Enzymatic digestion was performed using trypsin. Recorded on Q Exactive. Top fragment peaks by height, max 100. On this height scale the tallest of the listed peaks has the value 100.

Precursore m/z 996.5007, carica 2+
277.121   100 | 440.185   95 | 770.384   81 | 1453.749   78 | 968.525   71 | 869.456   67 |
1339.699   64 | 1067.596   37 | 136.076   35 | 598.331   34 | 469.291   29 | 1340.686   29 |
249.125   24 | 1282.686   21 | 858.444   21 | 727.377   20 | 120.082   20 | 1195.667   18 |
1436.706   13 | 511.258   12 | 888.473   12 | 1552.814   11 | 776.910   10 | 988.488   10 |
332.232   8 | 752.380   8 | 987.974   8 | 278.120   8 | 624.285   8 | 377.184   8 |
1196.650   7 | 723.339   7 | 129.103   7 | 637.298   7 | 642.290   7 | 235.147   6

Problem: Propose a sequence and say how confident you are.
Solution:
#1 FEYVNGSQVVVGDEHGKK (prob. 0.99)

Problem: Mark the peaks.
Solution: 120.082 Imm-F, 129.103 y1-H2O, 136.076 Imm-Y, 249.125 a2, 277.121 b2, 332.232 y3, 377.184 int YVN, 440.185 b3, 469.291 y4, 598.331 y5, 727.377 y14^2, 752.380 y7-H2O, 770.384 y7, 776.910 y15^2, 858.444 y16^2, 869.456 y8, 968.525 y9, 987.974 parent-NH3^2, 1067.596 y10, 1195.667 y11, 1282.686 y12, 1339.699 y13, 1436.706 y14-NH3, 1453.749 y14, 1552.814 y15